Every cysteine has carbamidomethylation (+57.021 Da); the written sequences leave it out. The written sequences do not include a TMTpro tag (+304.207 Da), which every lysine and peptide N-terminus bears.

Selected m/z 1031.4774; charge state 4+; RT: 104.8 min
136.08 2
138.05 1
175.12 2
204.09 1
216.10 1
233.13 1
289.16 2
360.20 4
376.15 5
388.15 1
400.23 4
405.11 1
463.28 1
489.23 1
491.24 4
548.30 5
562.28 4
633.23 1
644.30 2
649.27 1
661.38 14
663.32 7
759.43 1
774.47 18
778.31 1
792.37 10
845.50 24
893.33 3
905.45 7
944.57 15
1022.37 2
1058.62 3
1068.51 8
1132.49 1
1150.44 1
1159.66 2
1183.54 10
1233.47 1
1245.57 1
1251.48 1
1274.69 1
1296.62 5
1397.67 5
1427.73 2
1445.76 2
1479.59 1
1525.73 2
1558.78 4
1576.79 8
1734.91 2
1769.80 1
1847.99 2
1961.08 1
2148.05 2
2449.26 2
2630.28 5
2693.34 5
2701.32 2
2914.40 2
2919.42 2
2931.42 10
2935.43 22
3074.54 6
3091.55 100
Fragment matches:
| m/z | ion |
|---|---|
| 175.12 | y(1) +R |
| 289.16 | y(2) +N |
| 360.20 | y(3) +A |
| 491.24 | y(4) +M |
| 562.28 | y(5) +A |
| 663.32 | y(6) +T |
| 792.37 | y(7) +E |
| 905.45 | y(8) +L |
| 1068.51 | y(9) +Y |
| 1183.54 | y(10) +D |
| 1296.62 | y(11) +L |
| 1397.67 | y(12) +T |
| 1525.73 | y(13) +Q |
| 1769.80 | y(15) +DE |
| 548.30 | b(3) +GAD |
| 661.38 | b(4) +L |
| 774.47 | b(5) +L |
| 845.50 | b(6) +A |
| 944.57 | b(7) +V |
| 1058.62 | b(8) +N |
| 1159.66 | b(9) +T |
| 1274.69 | b(10) +D |
| 1445.76 | b(12) +GN |
| 1576.79 | b(13) +M |
| 1427.73 | b(12)-H2O |
| 1558.78 | b(13)-H2O |
| 216.10 | internal NT |
| 376.15 | internal PYD |
| 388.15 | internal NTDG |
| 405.11 | internal CED |
| 489.23 | internal PYDL |
| 649.27 | internal PYDLC |
| 778.31 | internal PYDLCE |
| 136.08 | Imm-Y |
First choice: GADLLAVNTDGNMPYDLCEDEQTLDYLETAMANR - 0.99
Theoretical neutral mass: 4121.8829 Da
Mass error: -0.6 ppm
Matched intensity: 49%
Backbone bonds with an ion: 24 of 33
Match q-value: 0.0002
Protein: Protein phosphatase 1 regulatory subunit 16A (Ppp1r16a, A6HSC4)
Protein positions: 161-194
Protein's organism: Rattus norvegicus
Precursor neutral mass: 4121.880 Da
Residues the ladder does not order: G1-D3, G11-N12, P14-E19, D20-E21

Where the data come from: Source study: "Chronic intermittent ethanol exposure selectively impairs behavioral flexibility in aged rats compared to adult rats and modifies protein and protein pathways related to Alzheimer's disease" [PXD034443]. Sample source (organism): Rattus norvegicus. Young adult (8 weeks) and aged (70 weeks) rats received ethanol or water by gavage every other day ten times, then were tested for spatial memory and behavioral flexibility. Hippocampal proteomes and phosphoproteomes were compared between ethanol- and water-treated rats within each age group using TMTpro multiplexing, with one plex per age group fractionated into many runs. Experimental condition: material: hippocampus; time: young adult (8 weeks old at start); tmt mix: ethanol gavage and water gavage rats; fraction: 14. The proteins were cleaved with trypsin. Measurements were performed with Q Exactive HF as the instrument.